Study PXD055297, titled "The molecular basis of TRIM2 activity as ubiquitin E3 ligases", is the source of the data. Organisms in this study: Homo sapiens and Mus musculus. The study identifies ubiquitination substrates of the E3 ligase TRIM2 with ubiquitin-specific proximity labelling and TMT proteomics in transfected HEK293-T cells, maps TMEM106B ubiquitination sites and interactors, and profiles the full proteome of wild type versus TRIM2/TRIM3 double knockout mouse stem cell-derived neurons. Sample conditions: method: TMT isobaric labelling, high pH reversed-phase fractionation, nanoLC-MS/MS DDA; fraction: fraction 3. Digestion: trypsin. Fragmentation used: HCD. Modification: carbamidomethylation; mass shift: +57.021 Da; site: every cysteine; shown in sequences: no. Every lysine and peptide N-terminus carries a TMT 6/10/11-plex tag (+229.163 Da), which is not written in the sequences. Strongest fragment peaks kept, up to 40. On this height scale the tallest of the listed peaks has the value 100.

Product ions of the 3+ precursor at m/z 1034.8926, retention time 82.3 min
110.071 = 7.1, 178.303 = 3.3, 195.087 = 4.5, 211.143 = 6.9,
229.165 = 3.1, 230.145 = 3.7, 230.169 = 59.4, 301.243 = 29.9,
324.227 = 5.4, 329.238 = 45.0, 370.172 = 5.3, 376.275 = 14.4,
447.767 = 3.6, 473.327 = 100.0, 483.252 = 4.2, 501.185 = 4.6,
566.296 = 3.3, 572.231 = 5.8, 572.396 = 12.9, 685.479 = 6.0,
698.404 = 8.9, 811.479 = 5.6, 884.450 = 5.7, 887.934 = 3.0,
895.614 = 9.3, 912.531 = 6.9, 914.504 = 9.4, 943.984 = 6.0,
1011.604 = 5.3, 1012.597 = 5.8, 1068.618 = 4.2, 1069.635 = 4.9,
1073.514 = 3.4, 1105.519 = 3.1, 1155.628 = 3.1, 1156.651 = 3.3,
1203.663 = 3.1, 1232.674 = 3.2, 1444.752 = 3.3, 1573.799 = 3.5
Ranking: {"VPGSQLTVGYM(+15.99)EEHGFTEPILVPK": "90%"}
Molecular formula: C136[13C]8H226N30[15N]2O41S
Calculated mass: 3101.6513 Da
Error: +1.5 ppm
Matched intensity: 79%
Backbone bonds with an ion: 11 of 23
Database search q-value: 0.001
Protein match: Lysine-specific demethylase PHF2 (Phf2, Q9WTU0)
Neutral mass: 3101.656 Da
Residues the ladder does not order: P2-Q5, Y10-E18, P19-I20
Assigned peaks: 110.071 (imm H); 195.087 (int HG); 211.143 (int PI); 230.169 (tag ion); 301.243 (a1); 324.227 (int PIL); 329.238 (b1); 370.172 (int PGSQ); 376.275 (y1); 473.327 (y2); 483.252 (int PGSQL); 572.396 (y3); 685.479 (y4); 698.404 (b5); 811.479 (b6); 895.614 (y6); 912.531 (b7); 1011.604 (b8); 1068.618 (b9)